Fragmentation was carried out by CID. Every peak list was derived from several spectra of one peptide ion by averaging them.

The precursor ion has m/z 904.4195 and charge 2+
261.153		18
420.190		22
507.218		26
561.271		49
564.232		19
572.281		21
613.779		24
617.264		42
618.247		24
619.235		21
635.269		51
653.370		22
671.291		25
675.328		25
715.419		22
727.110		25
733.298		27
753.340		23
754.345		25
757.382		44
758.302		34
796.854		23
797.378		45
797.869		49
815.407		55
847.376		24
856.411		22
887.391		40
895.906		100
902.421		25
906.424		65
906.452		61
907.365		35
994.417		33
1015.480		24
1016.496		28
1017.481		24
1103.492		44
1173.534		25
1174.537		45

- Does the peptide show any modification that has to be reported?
  No.

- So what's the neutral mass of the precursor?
  That works out to 1806.824 Da: (m/z − 1.00728) × 2.

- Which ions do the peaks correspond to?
  b5 = 507.218, y6 = 561.271, b6 = 564.232, y14-H2O++ = 613.779, b7-H2O = 617.264, b7-NH3 = 618.247, b7 = 635.269, y16-NH3++ = 671.291, y17++ = 753.340, y8 = 757.382, y18++ = 796.854, y9-NH3 = 797.378, y19++ = 847.376, prec-NH3++ = 895.906, b10 = 907.365, b11 = 994.417, y11 = 1015.480, y11 13C = 1016.496, y13 = 1173.534

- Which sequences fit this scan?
  NTSFGGAASNSGPVSNAGGR
Probability: 99%
Alternatives: -

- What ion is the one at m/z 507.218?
  It is b5 at m/z 507.218: the first 5 residues (NTSFG), charge 1+.

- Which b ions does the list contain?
  b5, b6, b7, b10 and b11.

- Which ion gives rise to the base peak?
  m/z 895.906 = prec-NH3++; the whole peptide after loss of ammonia.

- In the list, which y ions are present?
  y6, y8, y11, y13, y17, y18 and y19.